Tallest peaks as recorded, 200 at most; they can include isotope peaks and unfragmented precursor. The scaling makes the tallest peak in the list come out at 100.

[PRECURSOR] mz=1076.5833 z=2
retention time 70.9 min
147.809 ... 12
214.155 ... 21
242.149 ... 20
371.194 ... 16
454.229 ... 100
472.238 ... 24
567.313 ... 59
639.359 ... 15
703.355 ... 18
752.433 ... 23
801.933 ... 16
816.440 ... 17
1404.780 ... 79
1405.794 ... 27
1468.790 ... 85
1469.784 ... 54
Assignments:
- 703.355: y6
- 816.440: y7 +L
- 1468.790: y13
- 242.149: b2 +(cam)-AL
- 371.194: b3 +E
- 472.238: b4 +T
- 639.359: y6-CH4SO
- 1404.780: y13-CH4SO
- 454.229: b4-H2O
- 567.313: b5-H2O
- 214.155: a2
- 1405.794: y13-CH4SO 13C
- 1469.784: y13 13C
Sequence: (cam)-ALETLVPVDIIDLPVGM(ox)QR (40%)

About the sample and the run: Peptides were generated by digestion with trypsin. Measured on Q Exactive Plus (HCD).